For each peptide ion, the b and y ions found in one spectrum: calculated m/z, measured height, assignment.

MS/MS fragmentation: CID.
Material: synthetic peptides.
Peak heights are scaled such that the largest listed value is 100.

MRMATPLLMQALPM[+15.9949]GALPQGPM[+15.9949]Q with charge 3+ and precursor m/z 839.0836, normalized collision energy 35
288.149	1	b2
294.112	8	y2
296.141	4	b5 2+
391.165	9	y3
401.209	1	b7 2+
419.189	2	b3
448.186	13	y4
457.751	10	b8 2+
490.226	5	b4
523.271	17	b9 2+
576.245	10	y5
587.301	19	b10 2+
591.274	14	b5
622.819	52	b11 2+
673.297	80	y6
679.361	52	b12 2+
688.327	20	b6
786.381	37	y7
801.405	59	b14 2+
801.411	59	b7
829.916	48	b15 2+
857.419	52	y8
865.435	18	b16 2+
914.440	33	y9
914.495	33	b8
921.977	100	b17 2+
970.503	20	b18 2+
1034.532	47	b19 2+
1045.536	33	b9
1061.475	13	y10
1063.043	27	b20 2+
1111.569	13	b21 2+
1158.528	87	y11
1173.594	8	b10
1185.087	63	b22 2+
1192.601	8	y22 2+
1244.631	7	b11
1271.612	21	y12
1342.649	6	y13
1357.715	8	b12
1454.768	2	b13
1470.708	6	y14
1601.748	1	y15
1601.803	1	b14
1658.825	1	b15
1714.833	1	y16
1842.946	1	b17

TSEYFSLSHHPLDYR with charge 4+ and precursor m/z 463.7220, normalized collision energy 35
175.119	1	y1
189.087	12	b2
227.108	1	y3 2+
267.473	1	y6 3+
313.159	1	y7 3+
318.130	2	b3
332.177	24	y5 2+
338.182	41	y2
342.170	8	y8 3+
379.865	9	y9 3+
397.181	2	b10 3+
400.706	7	y6 2+
408.876	11	y10 3+
429.532	2	b11 3+
453.209	9	y3
457.898	4	y11 3+
469.236	3	y7 2+
481.193	4	b4
505.569	14	b13 3+
512.752	61	y8 2+
555.267	47	y13 3+
559.923	1	b14 3+
566.293	5	y4
569.294	19	y9 2+
584.278	100	y14 3+
595.267	9	b10 2+
612.810	23	y10 2+
628.261	3	b5
643.794	1	b11 2+
663.346	14	y5
686.344	12	y11 2+
700.336	1	b12 2+
715.293	4	b6
757.849	2	b13 2+
767.875	5	y12 2+
800.405	4	y6
828.377	2	b7
832.397	1	y13 2+
839.381	1	b14 2+
915.409	1	b8
937.464	1	y7
1052.468	1	b9

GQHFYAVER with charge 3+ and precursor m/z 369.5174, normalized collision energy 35
152.584	1	y2 2+
175.119	10	y1
186.087	2	b2
202.119	27	y3 2+
237.637	21	y4 2+
304.162	80	y2
317.143	52	b5 2+
319.169	6	y5 2+
323.146	3	b3
352.661	44	b6 2+
392.703	5	y6 2+
402.195	22	b7 2+
403.230	100	y3
461.233	20	y7 2+
466.717	7	b8 2+
470.215	4	b4
474.267	76	y4
525.262	1	y8 2+
633.278	14	b5
637.330	2	y5
704.315	16	b6
803.383	1	b7

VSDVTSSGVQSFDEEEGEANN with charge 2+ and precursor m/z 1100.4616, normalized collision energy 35
318.141	15	y3
401.203	10	b4
502.251	21	b5
504.205	36	y5
633.247	9	y6
676.315	7	b7
733.336	14	b8
762.290	49	y7
832.405	33	b9
891.333	50	y8
960.463	41	b10
1006.360	51	y9
1047.495	48	b11
1153.428	49	y10
1194.564	31	b12
1240.460	96	y11
1309.591	36	b13
1368.519	80	y12
1438.633	35	b14
1467.587	19	y13
1524.609	17	y14
1696.718	46	b16
1882.782	100	b18
1953.820	30	b19

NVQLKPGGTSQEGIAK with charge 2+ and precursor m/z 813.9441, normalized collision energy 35
331.234	1	y3
342.177	14	b3
388.255	2	y4
417.222	1	y8 2+
448.253	1	b9 2+
455.261	12	b4
474.243	1	y10 2+
517.298	1	y5
522.770	1	y11 2+
555.799	1	b11 2+
583.356	1	b5
586.817	2	y12 2+
620.320	1	b12 2+
643.359	2	y13 2+
645.357	1	y6
648.831	1	b13 2+
680.409	1	b6
705.373	1	b14 2+
707.388	5	y14 2+
732.389	2	y7
737.430	1	b7
740.891	1	b15 2+
756.923	4	y15 2+
794.452	1	b8
833.436	1	y8
890.458	2	y9
895.500	1	b9
947.479	3	y10
982.532	1	b10
1044.532	100	y11
1110.590	1	b11
1172.627	13	y12
1239.633	3	b12
1285.711	5	y13
1296.654	1	b13
1409.738	4	b14
1413.770	1	y14
1480.775	2	b15
1512.838	1	y15

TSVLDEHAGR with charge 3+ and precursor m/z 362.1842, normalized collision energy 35
152.092	1	y3 2+
175.119	1	y1
189.087	13	b2
220.622	1	y4 2+
232.140	1	y2
285.143	14	y5 2+
288.155	2	b3
303.178	1	y3
342.657	6	y6 2+
399.199	33	y7 2+
401.239	1	b4
427.206	1	b8 2+
440.236	1	y4
448.733	100	y8 2+
492.249	19	y9 2+
516.266	3	b5
569.279	1	y5
645.309	1	b6
684.306	1	y6
797.390	1	y7

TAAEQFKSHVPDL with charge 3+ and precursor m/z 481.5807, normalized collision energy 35
173.092	6	b2
244.129	1	b3
247.129	1	y2
290.658	1	y5 2+
334.174	1	y6 2+
344.182	10	y3
373.172	1	b4
388.701	1	b7 2+
398.222	1	y7 2+
432.217	1	b8 2+
443.250	1	y4
471.756	1	y8 2+
500.746	3	b9 2+
535.785	4	y9 2+
550.280	9	b10 2+
580.309	1	y5
598.807	1	b11 2+
600.306	6	y10 2+
635.825	100	y11 2+
648.299	1	b6
656.320	8	b12 2+
667.341	1	y6
671.344	13	y12 2+
776.394	1	b7
795.436	1	y7
863.426	1	b8
942.504	1	y8
1000.485	1	b9
1070.563	1	y9
1099.553	1	b10

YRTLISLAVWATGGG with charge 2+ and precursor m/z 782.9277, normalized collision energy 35
291.130	13	y4
320.172	1	b2
362.167	11	y5
421.219	2	b3
424.255	2	b7 2+
509.308	1	b9 2+
534.303	5	b4
548.246	54	y6
602.348	5	b10 2+
637.866	9	b11 2+
647.315	77	y7
647.388	77	b5
688.390	32	b12 2+
701.396	9	y14 2+
716.901	28	b13 2+
718.352	20	y8
734.420	16	b6
745.412	90	b14 2+
831.436	7	y9
847.504	29	b7
918.468	50	y10
918.541	50	b8
1017.609	100	b9
1031.552	2	y11
1144.636	2	y12
1203.688	44	b10
1245.684	5	y13
1274.726	28	b11
1375.773	3	b12
1401.785	1	y14
1432.795	1	b13

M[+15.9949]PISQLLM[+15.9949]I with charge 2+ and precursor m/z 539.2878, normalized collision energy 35
245.095	6	b2
279.137	65	y2
358.180	7	b3
392.221	15	y3
445.212	6	b4
505.305	6	y4
573.270	7	b5
633.364	5	y5
686.354	21	b6
720.396	6	y6
799.438	100	b7
833.480	5	y7
930.533	1	y8
946.474	39	b8

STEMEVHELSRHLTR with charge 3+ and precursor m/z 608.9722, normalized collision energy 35
175.119	1	y1
189.087	3	b2
195.129	1	y3 2+
263.658	1	y4 2+
276.167	1	y2
318.130	4	b3
341.709	1	y5 2+
385.225	3	y6 2+
389.251	1	y3
441.767	6	y7 2+
449.170	1	b4
472.195	1	b8 2+
506.288	10	y8 2+
526.310	3	y4
574.818	21	y9 2+
578.213	5	b5
624.352	23	y10 2+
650.304	2	b11 2+
677.281	1	b6
682.411	1	y5
688.873	44	y11 2+
718.833	1	b12 2+
754.394	66	y12 2+
769.443	1	y6
775.375	1	b13 2+
814.340	2	b7
818.915	100	y13 2+
825.899	1	b14 2+
869.439	4	y14 2+
882.527	1	y7
943.383	2	b8
1056.467	1	b9

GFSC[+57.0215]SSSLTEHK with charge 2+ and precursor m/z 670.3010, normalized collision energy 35
205.097	2	b2
284.172	10	y2
292.129	8	b3
413.214	8	y3
452.160	4	b4
514.262	23	y4
524.740	33	y9 2+
539.192	10	b5
568.256	100	y10 2+
597.248	4	b11 2+
626.224	11	b6
627.346	14	y5
641.790	20	y11 2+
713.256	2	b7
714.378	17	y6
801.410	31	y7
826.340	7	b8
888.442	56	y8
927.388	3	b9
1048.473	14	y9
1056.430	3	b10
1135.505	15	y10
1193.489	14	b11